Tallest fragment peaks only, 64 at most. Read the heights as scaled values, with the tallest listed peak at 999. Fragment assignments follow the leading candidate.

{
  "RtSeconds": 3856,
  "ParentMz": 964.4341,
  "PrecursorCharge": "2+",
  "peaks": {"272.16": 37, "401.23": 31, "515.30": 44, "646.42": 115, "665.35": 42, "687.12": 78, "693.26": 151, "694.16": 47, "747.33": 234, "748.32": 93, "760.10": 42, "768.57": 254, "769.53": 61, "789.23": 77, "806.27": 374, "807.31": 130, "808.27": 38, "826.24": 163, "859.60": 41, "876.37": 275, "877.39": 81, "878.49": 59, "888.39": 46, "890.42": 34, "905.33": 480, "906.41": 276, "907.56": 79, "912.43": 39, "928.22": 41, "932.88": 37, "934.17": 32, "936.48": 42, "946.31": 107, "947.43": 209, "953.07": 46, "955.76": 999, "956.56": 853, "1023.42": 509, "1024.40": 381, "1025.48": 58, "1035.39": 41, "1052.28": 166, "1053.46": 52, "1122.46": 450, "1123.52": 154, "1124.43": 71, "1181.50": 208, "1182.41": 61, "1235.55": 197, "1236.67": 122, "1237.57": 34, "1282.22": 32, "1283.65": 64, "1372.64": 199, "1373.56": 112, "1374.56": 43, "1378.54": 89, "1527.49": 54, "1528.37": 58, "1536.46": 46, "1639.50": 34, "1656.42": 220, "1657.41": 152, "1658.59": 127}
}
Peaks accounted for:
mz,ion
272.16,y2
401.23,y3
515.30,y4
646.42,y5
747.33,y6
876.37,y7
1023.42,y8
1122.46,y9
1235.55,y10
1372.64,y11
768.57,y12^2
826.24,y13^2
693.26,b5
806.27,b6
905.33,b7
1181.50,b9
1527.49,b12
789.23,b6-NH3
888.39,b7-NH3
1035.39,b8-NH3
665.35,a5
955.76,prec-H2O^2
694.16,b5+i
748.32,y6+i
807.31,b6+i
877.39,y7+i
906.41,b7+i
1024.40,y8+i
1123.52,y9+i
1182.41,b9+i
1236.67,y10+i
1373.56,y11+i
1528.37,b12+i
Peptide: NYDYHLVFETMNEPR (prob. 99%)
Mods: none
Theoretical neutral mass: 1926.8570 Da
Error: -1.8 ppm
Species: Butyrivibrio fibrisolvens
Residues the ladder does not order: N1-Y2, P14-R15

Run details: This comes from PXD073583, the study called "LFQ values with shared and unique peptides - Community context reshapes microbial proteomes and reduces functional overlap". Cell pellets sonicated, proteins separated by SDS-PAGE with in-gel digestion, or S-Trap plus basic pH reversed-phase fractionation for pairwise pellets; supernatants enriched with StrataClean beads then gel. C18 nanoLC, CID data-dependent MS/MS on LTQ Orbitrap, Velos Pro or Elite. Protease for the digest: trypsin. Fragmented using CID. Expect fragment mass errors of up to 0.5 m/z.